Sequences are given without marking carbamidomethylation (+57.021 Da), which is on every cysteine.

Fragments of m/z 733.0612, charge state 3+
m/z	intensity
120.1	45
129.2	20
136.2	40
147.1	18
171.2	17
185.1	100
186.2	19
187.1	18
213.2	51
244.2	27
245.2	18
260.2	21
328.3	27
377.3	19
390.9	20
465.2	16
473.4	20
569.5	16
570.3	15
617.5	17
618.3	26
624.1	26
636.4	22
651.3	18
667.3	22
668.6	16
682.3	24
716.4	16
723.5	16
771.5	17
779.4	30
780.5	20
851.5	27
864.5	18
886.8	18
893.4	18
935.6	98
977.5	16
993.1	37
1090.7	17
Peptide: VLDPACGSGHILIEVYNVLK
ID confidence: very high, 99%
Mods: only the fixed ones
Formula: C99H161N25O29S
Monoisotopic mass: 2196.1613 Da
Matched intensity: 59%
Bond coverage: 12 of 19
Neutral mass: 2196.162 Da
Residues whose order the peaks leave open: V1-L2, G7-I11, E14-V15, N17-V18
Assigned peaks: 129.2 = y1-H2O, 136.2 = Y immonium, 147.1 = y1, 185.1 = a2, 213.2 = b2, 260.2 = y2, 328.3 = b3, 473.4 = y4, 624.1 = y17³⁺, 636.4 = y5, 667.3 = b13²⁺, 771.5 = y14²⁺, 851.5 = y15²⁺, 864.5 = y7, 886.8 = y16²⁺, 935.6 = y17²⁺, 977.5 = y8, 993.1 = y18²⁺, 1090.7 = y9

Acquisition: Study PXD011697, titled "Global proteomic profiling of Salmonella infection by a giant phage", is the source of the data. Conditions of this sample: organism: Salmonella enterica serovar Typhimurium; material: cells; medium: M9CA medium with glucose. The digesting enzyme was trypsin. For these measurements the instrument was Orbitrap Fusion Lumos. Low-resolution MS/MS; allow 0.5 m/z on fragment masses.